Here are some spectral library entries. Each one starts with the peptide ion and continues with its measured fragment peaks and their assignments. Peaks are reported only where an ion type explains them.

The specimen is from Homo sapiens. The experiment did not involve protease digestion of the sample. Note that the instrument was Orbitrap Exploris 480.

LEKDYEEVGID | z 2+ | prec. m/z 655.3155
102.06	14	imm. E
134.05	11	y1+
136.08	11	imm. Y
143.12	47	int(GI-CO)
171.11	35	int(GI)
215.14	9	a2+
243.13	8	b2+
247.13	19	y2+
304.15	9	y3+
454.21	7	b7++
649.32	9	b5+
778.36	11	b6+
907.41	29	b7+
1006.47	26	b8+
1045.49	14	b9-H2O+
1063.50	100	b9+
1067.49	8	y9+
Reliability: near certain

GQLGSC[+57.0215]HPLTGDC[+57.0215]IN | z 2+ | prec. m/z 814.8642
133.04	19	imm. C(cam)
133.06	43	y1+
169.06	28	b2-NH3+
186.09	100	b2+
299.17	22	b3+
333.09	12	int(GDC[+57.0215])
406.18	11	y3+
612.28	13	b12++
679.27	13	y6+
683.29	18	b13-H2O++
683.79	19	b13-NH3++
692.29	47	b13++
722.32	12	y13++
740.32	34	b7+
748.84	20	b14++
806.35	17	prec-NH3++
889.41	20	y8+
950.45	28	b9+
1051.50	22	b10+
1223.55	36	b12+
1330.55	32	y12+
1383.58	56	b13+
1443.64	15	y13+
1496.67	11	b14+
Reliability: near certain